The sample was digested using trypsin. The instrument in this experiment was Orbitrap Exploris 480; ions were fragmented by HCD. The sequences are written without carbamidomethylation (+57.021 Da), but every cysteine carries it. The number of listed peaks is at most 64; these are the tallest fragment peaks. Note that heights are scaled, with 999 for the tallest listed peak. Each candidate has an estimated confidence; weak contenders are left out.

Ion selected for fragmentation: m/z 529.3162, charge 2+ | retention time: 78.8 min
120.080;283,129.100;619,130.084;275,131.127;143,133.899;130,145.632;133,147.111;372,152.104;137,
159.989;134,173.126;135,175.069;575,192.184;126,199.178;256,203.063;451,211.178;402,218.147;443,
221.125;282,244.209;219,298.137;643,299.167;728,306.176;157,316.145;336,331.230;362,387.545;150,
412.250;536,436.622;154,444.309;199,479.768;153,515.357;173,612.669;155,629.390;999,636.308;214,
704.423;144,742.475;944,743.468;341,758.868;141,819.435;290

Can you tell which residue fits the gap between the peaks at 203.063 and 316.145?
The match is leucine or isoleucine (L/I): gap 113.082, residue mass 113.084.

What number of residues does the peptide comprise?
Length: 10 residues.

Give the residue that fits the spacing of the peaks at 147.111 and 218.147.
The peaks are 71.036 apart, matching alanine (A) with residue mass 71.037.

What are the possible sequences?
DSLINALLAK (99%)

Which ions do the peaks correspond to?
129.100: y1-H2O, 130.084: y1-NH3, 147.111: y1, 175.069: a2, 203.063: b2, 218.147: y2, 298.137: b3-H2O, 299.167: int INA, 316.145: b3, 331.230: y3, 412.250: int LINA, 444.309: y4, 629.390: y6, 742.475: y7

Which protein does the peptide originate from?
Trihelix transcription factor GT-3b (GT-3B, O80450), residues 273 to 282 (not unique: other genes encoding it, 1).

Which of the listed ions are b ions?
b2 and b3.

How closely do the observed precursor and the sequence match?
The m/z should be 529.3162 in theory, so the error is -0.1 ppm.